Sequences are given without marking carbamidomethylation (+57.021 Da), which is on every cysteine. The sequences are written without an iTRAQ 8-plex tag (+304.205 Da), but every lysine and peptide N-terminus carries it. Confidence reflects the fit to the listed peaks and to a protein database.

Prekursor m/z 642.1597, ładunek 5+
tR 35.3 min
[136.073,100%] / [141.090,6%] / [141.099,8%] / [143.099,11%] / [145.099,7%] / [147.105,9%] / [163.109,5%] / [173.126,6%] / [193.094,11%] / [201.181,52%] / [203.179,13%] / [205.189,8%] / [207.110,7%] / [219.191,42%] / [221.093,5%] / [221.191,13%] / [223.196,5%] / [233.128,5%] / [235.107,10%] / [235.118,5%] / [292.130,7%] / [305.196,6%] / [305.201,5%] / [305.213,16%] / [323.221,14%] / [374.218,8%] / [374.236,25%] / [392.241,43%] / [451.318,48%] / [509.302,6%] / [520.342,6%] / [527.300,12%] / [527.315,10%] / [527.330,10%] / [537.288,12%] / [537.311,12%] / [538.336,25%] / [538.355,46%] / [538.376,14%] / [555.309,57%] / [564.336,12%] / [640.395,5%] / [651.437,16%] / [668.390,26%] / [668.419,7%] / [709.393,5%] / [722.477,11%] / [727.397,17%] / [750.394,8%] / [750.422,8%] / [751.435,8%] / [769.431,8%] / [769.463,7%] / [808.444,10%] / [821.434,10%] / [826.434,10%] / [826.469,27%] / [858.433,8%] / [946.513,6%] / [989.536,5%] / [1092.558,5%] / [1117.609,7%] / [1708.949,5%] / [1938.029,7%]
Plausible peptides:
1. SYITGYQASKDDLTVYAALSK - 99%
PTMs: only the fixed ones
Calculated monoisotopic mass: 3205.7639 Da
Precursor error: -0.5 ppm
Share of listed intensity explained: 53%
Bond coverage: 12 of 20
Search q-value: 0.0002
Order taken from the database: Q7-K10, L13-A17
What each peak is: Imm-Y (136.073), internal-GY (221.093), internal-YA (235.107), internal-YQ (292.130), tag ion (305.213), b1 (392.241), y1 (451.318), y2-H2O (520.342), a2 (527.315), b2-H2O (537.288), y2 (538.355), b2 (555.309), a3 (640.395), y3 (651.437), b3 (668.390), y4 (722.477), internal-SKDD (750.394), y11^2+ (750.422), b4-H2O (751.435), b4 (769.431), b5-H2O (808.444), b5 (826.469), b6 (989.536), b15-NH3^2+ (1117.609), b12 (1938.029)

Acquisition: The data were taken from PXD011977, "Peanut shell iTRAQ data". In terms of species, the sample is from Arachis hypogaea. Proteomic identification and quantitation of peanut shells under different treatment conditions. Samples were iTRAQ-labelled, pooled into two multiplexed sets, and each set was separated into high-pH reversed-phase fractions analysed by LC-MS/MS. Conditions of this sample: run type: fraction series; material: shell; extract: high-pH reversed-phase peptide fraction; itraq channels: mixed treatment conditions. Digestion: trypsin. For these measurements the instrument was TripleTOF 5600.